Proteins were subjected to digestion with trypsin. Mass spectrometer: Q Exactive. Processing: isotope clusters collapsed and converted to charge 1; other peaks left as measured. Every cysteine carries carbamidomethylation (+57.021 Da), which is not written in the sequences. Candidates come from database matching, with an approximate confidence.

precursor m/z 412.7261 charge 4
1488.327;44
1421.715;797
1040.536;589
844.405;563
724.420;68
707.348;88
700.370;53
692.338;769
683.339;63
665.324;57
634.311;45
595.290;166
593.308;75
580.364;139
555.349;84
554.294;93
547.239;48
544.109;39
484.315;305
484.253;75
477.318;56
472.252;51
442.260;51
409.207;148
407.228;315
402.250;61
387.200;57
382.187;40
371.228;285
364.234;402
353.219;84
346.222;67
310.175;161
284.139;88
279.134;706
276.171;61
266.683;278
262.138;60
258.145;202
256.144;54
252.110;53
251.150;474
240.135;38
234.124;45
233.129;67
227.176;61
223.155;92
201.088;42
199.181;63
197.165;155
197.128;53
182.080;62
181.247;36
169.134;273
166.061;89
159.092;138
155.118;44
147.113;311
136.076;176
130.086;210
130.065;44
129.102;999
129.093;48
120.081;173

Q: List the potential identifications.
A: LLHLMPVHNWPYK 0.99

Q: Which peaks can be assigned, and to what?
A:
* 129.102 = y1-H2O
* 130.086 = y1-NH3
* 136.076 = imm. Y
* 147.113 = y1
* 159.092 = imm. W
* 199.181 = a2
* 227.176 = b2
* 310.175 = y2
* 346.222 = b3-H2O
* 364.234 = b3
* 407.228 = y3
* 472.252 = y7^2
* 477.318 = b4
* 593.308 = y4
* 634.311 = y10-NH3^2
* 707.348 = y5
* 844.405 = y6
* 1040.536 = y8
* 1421.715 = y11

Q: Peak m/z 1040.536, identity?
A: The peak at m/z 1040.536 is y8: the last 8 residues (PVHNWPYK), charge 1+.

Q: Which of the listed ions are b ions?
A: b2, b3 and b4.

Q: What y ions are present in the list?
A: y1, y2, y3, y4, y5, y6, y7, y8 and y11.

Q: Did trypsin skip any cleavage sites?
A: None.